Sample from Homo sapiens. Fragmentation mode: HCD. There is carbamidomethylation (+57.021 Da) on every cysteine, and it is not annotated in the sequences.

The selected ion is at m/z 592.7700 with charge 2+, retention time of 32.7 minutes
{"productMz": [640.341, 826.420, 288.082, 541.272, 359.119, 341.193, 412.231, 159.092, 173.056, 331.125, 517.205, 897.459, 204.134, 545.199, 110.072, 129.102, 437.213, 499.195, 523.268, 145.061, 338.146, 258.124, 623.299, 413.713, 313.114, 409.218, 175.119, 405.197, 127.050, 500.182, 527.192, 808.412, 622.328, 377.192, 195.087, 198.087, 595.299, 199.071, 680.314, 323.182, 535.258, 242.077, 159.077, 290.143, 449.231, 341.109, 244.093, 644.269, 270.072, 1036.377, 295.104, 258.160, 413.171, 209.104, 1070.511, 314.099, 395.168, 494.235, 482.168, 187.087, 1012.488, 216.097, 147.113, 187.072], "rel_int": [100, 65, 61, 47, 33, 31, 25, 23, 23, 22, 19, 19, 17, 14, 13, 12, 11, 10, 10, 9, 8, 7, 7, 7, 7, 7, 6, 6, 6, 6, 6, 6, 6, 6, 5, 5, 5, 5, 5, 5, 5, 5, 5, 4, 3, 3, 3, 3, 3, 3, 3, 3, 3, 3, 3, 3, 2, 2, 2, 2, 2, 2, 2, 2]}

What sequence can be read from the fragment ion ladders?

Precursor neutral mass is 1183.525 Da (m/z 592.7700, charge state 2+).

The y ions, taken from the C-terminus, build up from water plus a proton (19.018):
y1 147.113: +128.095 = K
y2 204.134: +57.021 = G
y3 341.193: +137.059 = H
y4 412.231: +71.038 = A
y5 541.272: +129.041 = E
y6 640.341: +99.069 = V
y7 826.420: +186.079 = W
y8 897.459: +71.039 = A
y9 1012.488: +115.029 = D
Final y -> MH+: 172.04 = a gap that could be D + G

b ions in order from the N-terminus, measured from a proton (1.007):
b2 173.056: +172.049 = a gap that could be D + G
b3 288.082: +115.026 = D
b4 359.119: +71.037 = A
b5 545.199: +186.080 = W
b6 644.269: +99.070 = V

From these steps alone: <172.049>DAWVEAHGK.

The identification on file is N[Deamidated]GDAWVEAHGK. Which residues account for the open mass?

172.049: N[Deamidated]G, 172.048 by calculation
The whole peptide comes to 1183.526 Da, against 1183.525 measured.

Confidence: 99%
Labelled peaks: 147.113: y1 | 204.134: y2 | 341.193: y3 | 412.231: y4 | 541.272: y5 | 640.341: y6 | 826.420: y7 | 413.713: y7^2+ | 897.459: y8 | 449.231: y8^2+ | 1012.488: y9 | 535.258: y10^2+ | 173.056: b2 | 288.082: b3 | 359.119: b4 | 545.199: b5 | 644.269: b6 | 129.102: y1-H2O | 323.182: y3-H2O | 622.328: y6-H2O | 808.412: y7-H2O | 405.197: y7-NH3^2+ | 270.072: b3-H2O | 341.109: b4-H2O | 527.192: b5-H2O | 145.061: a2 | 331.125: a4 | 517.205: a5 | 159.077: int(DA-CO) | 187.072: int(DA) | 195.087: int(HG) | 209.104: int(AH) | 244.093: int(GDA) | 258.124: int(AW) | 338.146: int(EAH) | 395.168: int(EAHG) | 437.213: int(VEAH) | 110.072: imm. H | 159.092: imm. W